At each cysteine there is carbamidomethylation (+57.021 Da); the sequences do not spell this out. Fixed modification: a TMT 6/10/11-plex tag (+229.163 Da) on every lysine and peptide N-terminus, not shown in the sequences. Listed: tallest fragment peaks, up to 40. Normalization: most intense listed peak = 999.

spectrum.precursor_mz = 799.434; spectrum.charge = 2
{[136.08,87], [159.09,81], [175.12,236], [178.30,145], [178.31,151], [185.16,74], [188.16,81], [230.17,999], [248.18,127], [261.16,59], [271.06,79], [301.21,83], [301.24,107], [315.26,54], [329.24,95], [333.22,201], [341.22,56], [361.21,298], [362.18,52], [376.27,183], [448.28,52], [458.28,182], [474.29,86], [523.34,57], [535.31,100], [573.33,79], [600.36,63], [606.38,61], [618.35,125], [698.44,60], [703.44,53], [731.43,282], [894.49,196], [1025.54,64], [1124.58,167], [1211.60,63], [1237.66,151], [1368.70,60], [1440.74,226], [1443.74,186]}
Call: MISGLYMGELVR
P(correct): 99%
Other contenders: none found
Formula: C68[13C]4H121N16[15N]O19S2
Share of listed intensity explained: 56%
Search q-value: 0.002
Protein: Hexokinase HKDC1 (Hkdc1, Q91W97)
Neutral mass: 1596.853 Da
Stretches of unproven order: S3-G4, G8-E9, L10-V11
Fragment assignments: 136.08 imm. Y | 175.12 y1+ | 230.17 whole tag | 333.22 a1+ | 361.21 b1+ | 474.29 b2+ | 573.33 y5+ | 618.35 b4+ | 703.44 a5+ | 731.43 b5+ | 894.49 b6+ | 1025.54 b7+ | 1124.58 y10+ | 1211.60 b9+ | 1237.66 y11+

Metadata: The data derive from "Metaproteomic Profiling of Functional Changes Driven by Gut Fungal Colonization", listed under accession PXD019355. Species of origin: Mus musculus. Digestion of the proteins employed trypsin. Recorded with HCD fragmentation (instrument: Orbitrap Fusion Lumos).